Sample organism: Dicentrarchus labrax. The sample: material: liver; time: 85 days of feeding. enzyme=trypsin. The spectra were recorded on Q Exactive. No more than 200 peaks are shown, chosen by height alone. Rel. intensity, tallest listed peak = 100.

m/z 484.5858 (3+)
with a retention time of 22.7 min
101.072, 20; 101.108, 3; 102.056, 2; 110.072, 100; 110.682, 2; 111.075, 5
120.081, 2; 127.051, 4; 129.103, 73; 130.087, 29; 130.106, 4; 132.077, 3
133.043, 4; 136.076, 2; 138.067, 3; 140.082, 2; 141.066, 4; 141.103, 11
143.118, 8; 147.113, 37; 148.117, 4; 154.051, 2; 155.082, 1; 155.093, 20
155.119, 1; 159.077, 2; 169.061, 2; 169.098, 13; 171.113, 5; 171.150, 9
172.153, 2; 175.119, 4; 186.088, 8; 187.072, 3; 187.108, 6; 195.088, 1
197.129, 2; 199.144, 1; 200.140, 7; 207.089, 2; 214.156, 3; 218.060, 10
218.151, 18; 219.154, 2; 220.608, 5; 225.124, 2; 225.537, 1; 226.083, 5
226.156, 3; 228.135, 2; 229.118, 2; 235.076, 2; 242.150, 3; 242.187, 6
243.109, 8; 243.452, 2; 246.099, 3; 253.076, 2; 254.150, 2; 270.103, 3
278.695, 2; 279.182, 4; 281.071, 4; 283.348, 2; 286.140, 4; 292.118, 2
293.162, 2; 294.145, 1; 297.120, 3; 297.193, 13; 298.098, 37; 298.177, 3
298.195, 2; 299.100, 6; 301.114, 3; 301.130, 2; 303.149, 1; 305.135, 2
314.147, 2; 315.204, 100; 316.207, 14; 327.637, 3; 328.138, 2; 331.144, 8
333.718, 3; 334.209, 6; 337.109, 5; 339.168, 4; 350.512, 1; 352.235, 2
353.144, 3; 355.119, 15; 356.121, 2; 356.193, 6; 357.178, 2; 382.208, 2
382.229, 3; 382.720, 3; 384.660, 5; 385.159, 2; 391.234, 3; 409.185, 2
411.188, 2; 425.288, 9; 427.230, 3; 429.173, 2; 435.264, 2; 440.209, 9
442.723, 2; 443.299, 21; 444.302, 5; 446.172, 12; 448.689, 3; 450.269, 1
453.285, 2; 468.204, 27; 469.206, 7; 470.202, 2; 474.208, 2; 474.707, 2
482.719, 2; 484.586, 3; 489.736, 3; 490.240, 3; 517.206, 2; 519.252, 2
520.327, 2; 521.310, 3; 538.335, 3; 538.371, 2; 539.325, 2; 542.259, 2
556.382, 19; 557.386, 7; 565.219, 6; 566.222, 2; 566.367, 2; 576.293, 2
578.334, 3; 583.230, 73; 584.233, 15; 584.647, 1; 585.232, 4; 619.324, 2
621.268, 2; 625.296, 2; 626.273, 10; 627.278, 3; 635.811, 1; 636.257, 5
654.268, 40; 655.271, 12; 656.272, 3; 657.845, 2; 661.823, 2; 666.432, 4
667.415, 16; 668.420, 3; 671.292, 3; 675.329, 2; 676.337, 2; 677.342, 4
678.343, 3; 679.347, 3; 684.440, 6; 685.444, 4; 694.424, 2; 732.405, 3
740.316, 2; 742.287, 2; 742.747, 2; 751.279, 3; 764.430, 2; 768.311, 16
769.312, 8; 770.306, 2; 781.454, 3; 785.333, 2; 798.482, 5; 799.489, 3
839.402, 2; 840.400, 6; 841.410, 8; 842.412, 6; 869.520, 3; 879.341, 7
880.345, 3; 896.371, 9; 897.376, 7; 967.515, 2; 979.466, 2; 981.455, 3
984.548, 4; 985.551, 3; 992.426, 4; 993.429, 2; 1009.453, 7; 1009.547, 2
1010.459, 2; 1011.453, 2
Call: HC(cam)GLDANQLKPAK (prob. 99%)
Modifications: carbamidomethylation on C2
Formula: C61H102N20O19S
Calculated monoisotopic mass: 1450.7351 Da
Precursor error: +0.3 ppm
Explained intensity: 80%
Bond coverage: 12 of 12
Neutral mass: 1450.736 Da
Stretches of unproven order: none
Peak identities: 147.11 y1 +K, 218.15 y2 +A, 315.20 y3 +P, 443.30 y4 +K, 556.38 y5 +L, 278.70 y5²⁺, 684.44 y6 +Q, 798.48 y7 +N, 869.52 y8 +A, 435.26 y8²⁺, 984.55 y9 +D, 657.85 y12²⁺ +C(cam)GL, 298.10 b2 +HC(cam), 355.12 b3 +G, 468.20 b4 +L, 583.23 b5 +D, 292.12 b5²⁺, 654.27 b6 +A, 327.64 b6²⁺, 768.31 b7 +N, 384.66 b7²⁺, 896.37 b8 +Q, 448.69 b8²⁺, 1009.45 b9 +L, 129.10 y1-H2O, 130.09 y1-NH3, 200.14 y2-H2O, 297.19 y3-H2O, 298.18 y3-NH3, 425.29 y4-H2O, 667.42 y6-NH3, 334.21 y6-NH3²⁺, 781.45 y7-NH3, 391.23 y7-NH3²⁺, 967.52 y9-NH3, 337.11 b3-H2O, 565.22 b5-H2O, 636.26 b6-H2O, 751.28 b7-NH3, 879.34 b8-NH3, 992.43 b9-NH3, 270.10 a2, 440.21 a4, 626.27 a6, 740.32 a7, 981.46 a9, 484.59 precursor³⁺, 141.10 internal-PA-CO, 143.12 internal-GL-CO, 159.08 internal-DA-CO, 169.10 internal-PA, 171.11 internal-GL, 186.09 internal-AN, 187.07 internal-DA, 214.16 internal-QL-CO, 218.06 internal-C(cam)G, 226.16 internal-KP, 229.12 internal-LD, 242.15 internal-QL, 242.19 internal-LK, 243.11 internal-NQ, 286.14 internal-GLD, 301.11 internal-DAN, 314.15 internal-ANQ, 331.14 internal-C(cam)GL, 356.19 internal-NQL, 357.18 internal-GLDA, 427.23 internal-ANQL, 429.17 internal-DANQ, 446.17 internal-C(cam)GLD, 101.07 imm Q, 101.11 imm K, 110.07 imm H, 133.04 imm C(cam), 111.08 imm H iso1, 130.11 y1-H2O iso1, 148.12 y1 iso1, 219.15 y2 iso1, 298.20 y3-H2O iso1, 299.10 b2 iso1, 316.21 y3 iso1, 328.14 b6²⁺ iso1, 356.12 b3 iso1, 385.16 b7²⁺ iso1, 444.30 y4 iso1, 469.21 b4 iso1, 557.39 y5 iso1, 566.22 b5-H2O iso1, 584.23 b5 iso1, 585.23 b5 iso2, 627.28 a6 iso1, 655.27 b6 iso1, 656.27 b6 iso2, 668.42 y6-NH3 iso1, 685.44 y6 iso1, 769.31 b7 iso1, 799.49 y7 iso1, 880.35 b8-NH3 iso1, 897.38 b8 iso1, 985.55 y9 iso1, 993.43 b9-NH3 iso1, 1010.46 b9 iso1, 1011.45 b9 iso2